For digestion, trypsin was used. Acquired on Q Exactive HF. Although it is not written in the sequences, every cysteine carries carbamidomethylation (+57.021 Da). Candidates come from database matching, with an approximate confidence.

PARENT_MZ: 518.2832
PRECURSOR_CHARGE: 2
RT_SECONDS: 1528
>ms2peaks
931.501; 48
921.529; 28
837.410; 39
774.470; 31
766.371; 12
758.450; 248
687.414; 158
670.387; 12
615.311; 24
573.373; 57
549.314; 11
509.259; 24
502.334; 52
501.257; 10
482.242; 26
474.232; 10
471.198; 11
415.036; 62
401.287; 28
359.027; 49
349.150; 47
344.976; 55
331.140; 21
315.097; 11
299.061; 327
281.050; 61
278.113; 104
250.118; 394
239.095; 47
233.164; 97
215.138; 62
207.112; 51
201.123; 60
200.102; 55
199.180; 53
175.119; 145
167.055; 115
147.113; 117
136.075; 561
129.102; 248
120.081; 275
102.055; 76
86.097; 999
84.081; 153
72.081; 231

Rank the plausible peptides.
NYANATILR - very strong, 99%

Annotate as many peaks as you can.
imm(L/I) 86.10, imm(Y) 136.08, y1 175.12, TI internal 215.14, a2 250.12, b2 278.11, b3-H2O 331.14, b3 349.15, y3 401.29, y4 502.33, y5 573.37, y6-NH3 670.39, y6 687.41, y7 758.45

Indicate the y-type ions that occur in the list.
y1, y3, y4, y5, y6 and y7.

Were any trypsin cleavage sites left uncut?
Missed sites: 0.

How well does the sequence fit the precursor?
Calc. m/z 518.2827, error +0.9 ppm.

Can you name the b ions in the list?
b2 and b3.